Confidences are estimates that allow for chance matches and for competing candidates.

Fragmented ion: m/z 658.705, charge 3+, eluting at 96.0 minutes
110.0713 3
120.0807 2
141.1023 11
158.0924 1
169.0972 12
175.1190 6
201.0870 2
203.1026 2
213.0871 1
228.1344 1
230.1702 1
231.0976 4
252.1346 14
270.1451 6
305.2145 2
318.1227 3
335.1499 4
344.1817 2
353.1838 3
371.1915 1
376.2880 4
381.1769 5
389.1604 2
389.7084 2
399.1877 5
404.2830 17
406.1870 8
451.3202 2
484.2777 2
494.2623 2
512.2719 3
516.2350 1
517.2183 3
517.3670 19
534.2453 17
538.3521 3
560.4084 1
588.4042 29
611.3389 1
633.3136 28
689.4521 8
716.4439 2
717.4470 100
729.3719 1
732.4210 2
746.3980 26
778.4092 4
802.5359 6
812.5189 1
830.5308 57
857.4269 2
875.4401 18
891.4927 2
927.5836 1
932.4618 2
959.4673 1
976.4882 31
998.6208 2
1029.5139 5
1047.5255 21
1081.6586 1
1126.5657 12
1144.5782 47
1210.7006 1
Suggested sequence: [TMTpro]-VLAELPATELVQAC[Carbamidomethyl]R 99%
Chemical formula: C80[13C]7H149N21[15N]2O26S
Monoisotopic mass: 1973.0940 Da
Intensity explained: 93%
Cleavages seen: 14 of 14
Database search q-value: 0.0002
Residues the ladder does not order: none
Ions assigned:
175.1190	y1
335.1499	y2
406.1870	y3
534.2453	y4
633.3136	y5
746.3980	y6
875.4401	y7
976.4882	y8
1047.5255	y9
1144.5782	y10
729.3719	y13 2+
404.2830	b1
517.3670	b2
588.4042	b3
717.4470	b4
830.5308	b5
927.5836	b6
998.6208	b7
158.0924	y1-NH3
318.1227	y2-NH3
389.1604	y3-NH3
516.2350	y4-H2O
517.2183	y4-NH3
857.4269	y7-H2O
959.4673	y8-NH3
1029.5139	y9-H2O
1126.5657	y10-H2O
812.5189	b5-H2O
1081.6586	b8-H2O
1210.7006	b9-H2O
376.2880	a1
560.4084	a3
689.4521	a4
802.5359	a5
141.1023	internal PA-CO
169.0972	internal PA
201.0870	internal AE
203.1026	internal TE-CO
213.0871	internal TE-H2O
228.1344	internal VQ
231.0976	internal TE
252.1346	internal PAT-H2O
270.1451	internal PAT
344.1817	internal TEL
399.1877	internal PATE
512.2719	internal PATEL
611.3389	internal PATELV
305.2145	intact tag

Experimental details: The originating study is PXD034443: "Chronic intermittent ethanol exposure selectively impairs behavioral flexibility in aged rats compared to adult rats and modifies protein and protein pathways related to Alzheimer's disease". Organism: Rattus norvegicus. Sample details: material: hippocampus; time: young adult (8 weeks old at start); tmt mix: ethanol gavage and water gavage rats; fraction: 5. Cleavage enzyme: trypsin. Spectrometer: Q Exactive HF.